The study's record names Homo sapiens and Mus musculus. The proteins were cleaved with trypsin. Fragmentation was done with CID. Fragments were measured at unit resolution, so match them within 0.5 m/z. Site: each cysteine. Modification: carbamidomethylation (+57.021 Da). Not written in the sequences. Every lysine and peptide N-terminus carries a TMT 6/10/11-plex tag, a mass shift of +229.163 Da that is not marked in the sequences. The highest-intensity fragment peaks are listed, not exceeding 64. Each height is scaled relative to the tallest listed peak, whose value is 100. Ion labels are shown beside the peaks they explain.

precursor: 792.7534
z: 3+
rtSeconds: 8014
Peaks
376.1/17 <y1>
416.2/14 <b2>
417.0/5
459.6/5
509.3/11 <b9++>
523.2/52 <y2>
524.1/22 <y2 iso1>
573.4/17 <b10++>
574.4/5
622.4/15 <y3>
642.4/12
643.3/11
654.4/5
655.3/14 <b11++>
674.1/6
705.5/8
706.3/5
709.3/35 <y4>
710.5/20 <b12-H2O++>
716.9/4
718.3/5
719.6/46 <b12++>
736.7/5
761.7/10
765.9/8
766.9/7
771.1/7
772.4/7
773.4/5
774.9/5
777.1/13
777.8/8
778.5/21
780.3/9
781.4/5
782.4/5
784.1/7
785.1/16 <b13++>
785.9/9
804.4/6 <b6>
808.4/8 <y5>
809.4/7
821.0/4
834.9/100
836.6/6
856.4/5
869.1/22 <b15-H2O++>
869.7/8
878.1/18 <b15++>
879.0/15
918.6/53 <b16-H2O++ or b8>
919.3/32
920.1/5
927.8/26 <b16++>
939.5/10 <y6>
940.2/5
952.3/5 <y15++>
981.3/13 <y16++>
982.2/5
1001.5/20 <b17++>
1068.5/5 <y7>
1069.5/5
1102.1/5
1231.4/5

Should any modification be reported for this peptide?
No, none to report.

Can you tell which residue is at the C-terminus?
K (lysine).

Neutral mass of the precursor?
2375.238 Da, from (m/z − 1.00728) × 3.

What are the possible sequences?
ADGPPHGGVQYEMVSVFK
Match confidence: 99%

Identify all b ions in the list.
b2, b6, b9, b10, b11, b12, b13, b15, b16 and b17.